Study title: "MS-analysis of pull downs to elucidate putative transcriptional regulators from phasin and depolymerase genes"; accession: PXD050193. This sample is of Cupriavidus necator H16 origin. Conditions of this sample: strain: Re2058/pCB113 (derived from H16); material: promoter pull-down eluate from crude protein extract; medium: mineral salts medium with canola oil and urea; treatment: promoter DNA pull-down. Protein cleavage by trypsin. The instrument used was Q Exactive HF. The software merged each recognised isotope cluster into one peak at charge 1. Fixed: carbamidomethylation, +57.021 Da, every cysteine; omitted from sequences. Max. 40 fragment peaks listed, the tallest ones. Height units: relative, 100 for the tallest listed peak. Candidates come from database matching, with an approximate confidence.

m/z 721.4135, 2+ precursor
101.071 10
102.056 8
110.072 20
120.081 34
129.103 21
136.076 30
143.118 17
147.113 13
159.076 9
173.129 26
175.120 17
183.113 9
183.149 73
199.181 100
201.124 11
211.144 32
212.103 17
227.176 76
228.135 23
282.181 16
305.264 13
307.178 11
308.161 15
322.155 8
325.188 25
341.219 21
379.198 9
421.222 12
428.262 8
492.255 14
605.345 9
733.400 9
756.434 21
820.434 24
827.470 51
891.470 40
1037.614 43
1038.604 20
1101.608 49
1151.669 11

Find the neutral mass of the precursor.
1440.812 Da [(m/z − 1.00728) × 2].

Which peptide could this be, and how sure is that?
LLNPIASQLAVM[+15.9949]R (99%)

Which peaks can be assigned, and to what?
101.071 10 Imm-Q
102.056 8 unknown
110.072 20 unknown
120.081 34 unknown
129.103 21 unknown
136.076 30 unknown
143.118 17 unknown
147.113 13 unknown
159.076 9 unknown
173.129 26 unknown
175.120 17 y1
183.113 9 unknown
183.149 73 unknown
199.181 100 a2
201.124 11 unknown
211.144 32 unknown
212.103 17 unknown
227.176 76 b2
228.135 23 unknown
282.181 16 internal PIA
305.264 13 unknown
307.178 11 unknown
308.161 15 unknown
322.155 8 y2
325.188 25 internal LNP
341.219 21 b3
379.198 9 unknown
421.222 12 y3
428.262 8 y4-CH4SO
492.255 14 y4
605.345 9 y5
733.400 9 y6
756.434 21 y7-CH4SO
820.434 24 y7
827.470 51 y8-CH4SO
891.470 40 y8
1037.614 43 y10-CH4SO
1038.604 20 unknown
1101.608 49 y10
1151.669 11 unknown

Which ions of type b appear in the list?
b2 and b3.

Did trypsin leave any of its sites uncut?
None were missed.

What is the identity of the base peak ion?
m/z: 199.181 | Ion: a2 | Description: the first 2 residues (LL), charge 1+, minus CO

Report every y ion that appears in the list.
y1, y2, y3, y4, y5, y6, y7, y8 and y10.